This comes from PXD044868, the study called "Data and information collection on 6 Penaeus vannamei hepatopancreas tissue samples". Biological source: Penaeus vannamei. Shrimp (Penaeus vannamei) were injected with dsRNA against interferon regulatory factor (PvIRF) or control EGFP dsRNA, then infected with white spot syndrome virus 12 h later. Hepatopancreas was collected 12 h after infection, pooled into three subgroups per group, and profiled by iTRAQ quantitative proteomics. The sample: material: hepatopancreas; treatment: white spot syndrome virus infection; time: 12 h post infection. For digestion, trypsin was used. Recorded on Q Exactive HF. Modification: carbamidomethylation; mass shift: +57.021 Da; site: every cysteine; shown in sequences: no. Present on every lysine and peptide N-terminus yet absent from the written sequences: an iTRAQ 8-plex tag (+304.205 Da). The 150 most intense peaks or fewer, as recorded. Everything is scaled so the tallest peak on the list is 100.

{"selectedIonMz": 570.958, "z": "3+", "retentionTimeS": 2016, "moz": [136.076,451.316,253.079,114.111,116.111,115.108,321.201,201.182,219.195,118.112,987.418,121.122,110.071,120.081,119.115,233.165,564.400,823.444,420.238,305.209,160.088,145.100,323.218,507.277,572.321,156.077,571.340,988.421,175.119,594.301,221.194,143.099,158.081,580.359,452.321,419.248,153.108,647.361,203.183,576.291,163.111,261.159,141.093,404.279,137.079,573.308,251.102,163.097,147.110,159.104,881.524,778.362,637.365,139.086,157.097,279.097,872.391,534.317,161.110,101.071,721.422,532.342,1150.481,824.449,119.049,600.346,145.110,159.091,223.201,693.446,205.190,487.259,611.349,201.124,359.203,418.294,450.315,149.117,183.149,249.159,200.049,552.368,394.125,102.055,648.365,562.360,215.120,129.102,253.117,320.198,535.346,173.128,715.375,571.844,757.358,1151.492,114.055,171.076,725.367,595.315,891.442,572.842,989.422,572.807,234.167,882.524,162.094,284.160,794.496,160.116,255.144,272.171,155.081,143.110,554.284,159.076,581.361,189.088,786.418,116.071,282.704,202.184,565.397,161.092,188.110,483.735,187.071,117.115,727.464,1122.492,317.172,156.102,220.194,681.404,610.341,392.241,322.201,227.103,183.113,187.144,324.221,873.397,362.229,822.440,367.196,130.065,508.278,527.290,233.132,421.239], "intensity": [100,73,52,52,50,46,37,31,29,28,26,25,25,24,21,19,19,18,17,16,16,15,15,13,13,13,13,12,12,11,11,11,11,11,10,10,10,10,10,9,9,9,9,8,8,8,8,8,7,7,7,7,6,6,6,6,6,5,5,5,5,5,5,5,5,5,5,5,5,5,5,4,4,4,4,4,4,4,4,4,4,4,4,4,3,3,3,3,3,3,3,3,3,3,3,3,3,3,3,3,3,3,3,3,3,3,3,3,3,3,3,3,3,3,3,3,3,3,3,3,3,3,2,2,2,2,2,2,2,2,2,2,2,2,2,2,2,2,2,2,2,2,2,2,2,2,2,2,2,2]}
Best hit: NLDYDADLQSPR (0.95)
Modified residues: only the fixed ones
Theoretical neutral mass: 1709.8527 Da
Explained intensity: 30%
Bond coverage: 10 of 11
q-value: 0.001
Protein: Beta-1,3-glucan binding protein (C7M84_011250, A0A423T1V1)
Protein positions: 993-1004
Protein's organism: Penaeus vannamei
Neutral mass: 1709.852 Da
Order not shown by the fragments: Y4-D5
Peak identities: 101.071 [imm Q]; 114.111 [tag reporter]; 115.108 [tag reporter]; 116.111 [tag reporter]; 117.115 [tag reporter]; 118.112 [tag reporter]; 119.115 [tag reporter]; 121.122 [tag reporter]; 136.076 [imm Y]; 137.079 [imm Y 13C]; 175.119 [y1]; 255.144 [y2-NH3]; 272.171 [y2]; 359.203 [y3]; 419.248 [b1]; 487.259 [y4]; 532.342 [b2]; 600.346 [y5]; 647.361 [b3]; 648.365 [b3 13C]; 715.375 [y6]; 786.418 [y7]